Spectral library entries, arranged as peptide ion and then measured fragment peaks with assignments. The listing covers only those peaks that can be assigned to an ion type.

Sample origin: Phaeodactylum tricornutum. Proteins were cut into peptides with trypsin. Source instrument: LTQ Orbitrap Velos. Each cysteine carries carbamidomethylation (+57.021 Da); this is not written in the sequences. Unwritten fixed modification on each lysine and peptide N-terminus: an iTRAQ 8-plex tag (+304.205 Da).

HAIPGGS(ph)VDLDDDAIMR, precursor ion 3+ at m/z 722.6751
110.071 224 imm. H
155.082 102 int PG
175.118 247 y1
212.102 175 int PGG
221.637 565 b1 2+
257.155 434 b2 2+
305.210 117 cleaved tag
306.159 82 y2
313.696 151 b3 2+
414.271 122 a1
442.269 439 b1
453.754 79 b7-H3PO4 2+
485.308 146 a2
490.280 298 y4
513.304 999 b2
598.396 172 a3
605.307 212 y5
626.386 684 b3
720.332 265 y6
835.358 365 y7
906.494 92 b7-H3PO4
948.441 381 y8
1063.471 587 y9
1231.569 89 y11-H3PO4
1288.594 82 y12-H3PO4
1345.608 229 y13-H3PO4
1442.660 299 y14-H3PO4
Chance of being right: 99%

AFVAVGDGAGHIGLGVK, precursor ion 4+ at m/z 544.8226
110.071 21 imm. H
129.102 27 int VG-CO
143.118 88 int VA-CO
157.097 36 int VG
171.112 56 int VA
226.160 20 y1 2+
305.209 39 cleaved tag
376.246 175 b1
451.315 295 y1
495.323 39 a2
514.330 49 y7 2+
523.315 521 b2
542.843 82 y8 2+
550.383 36 y2
578.360 20 y9 2+
594.387 23 a3
606.870 187 y10 2+
607.413 87 y3
622.383 498 b3
643.844 18 b11 2+
664.383 200 y11 2+
683.888 79 y12-H2O 2+
692.894 999 y12 2+
720.488 30 y4
728.898 26 b13 2+
742.428 251 y13 2+
777.511 285 y5
777.946 196 y14 2+
792.491 23 b5
813.946 73 b15 2+
890.594 107 y6
Chance of being right: 99%